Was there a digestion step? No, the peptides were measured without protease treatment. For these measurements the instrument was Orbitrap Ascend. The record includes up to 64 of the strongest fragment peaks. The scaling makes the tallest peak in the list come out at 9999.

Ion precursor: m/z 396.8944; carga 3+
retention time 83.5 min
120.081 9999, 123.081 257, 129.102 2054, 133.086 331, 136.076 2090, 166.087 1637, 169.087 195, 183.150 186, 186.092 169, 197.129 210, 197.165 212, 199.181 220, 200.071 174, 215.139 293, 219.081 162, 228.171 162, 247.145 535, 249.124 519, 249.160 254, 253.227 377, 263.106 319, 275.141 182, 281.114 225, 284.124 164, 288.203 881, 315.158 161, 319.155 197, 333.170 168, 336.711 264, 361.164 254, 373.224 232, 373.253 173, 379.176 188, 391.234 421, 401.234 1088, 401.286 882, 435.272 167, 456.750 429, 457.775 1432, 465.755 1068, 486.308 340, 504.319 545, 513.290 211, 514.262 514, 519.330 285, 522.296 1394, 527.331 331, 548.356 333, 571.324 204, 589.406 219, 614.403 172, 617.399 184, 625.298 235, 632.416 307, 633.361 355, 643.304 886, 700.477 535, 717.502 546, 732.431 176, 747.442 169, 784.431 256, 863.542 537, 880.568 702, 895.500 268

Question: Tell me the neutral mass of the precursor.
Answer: It is 1187.661 Da, since (m/z − 1.00728) × 3 gives that value.

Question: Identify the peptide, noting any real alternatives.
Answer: KYVKILYDF (0.99)

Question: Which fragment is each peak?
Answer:
imm F: 120.08
imm Y: 136.08
y(1): 166.09
internal YVKI: 504.32
b(3): 391.23
y(2)-H2O: 263.11
b(5): 632.42
b(4): 519.33
b(3)-H2O: 373.22
y(2): 281.11
b(2)-NH3: 275.14
b(6)++: 373.25
b(5)-H2O: 614.40
internal VK: 228.17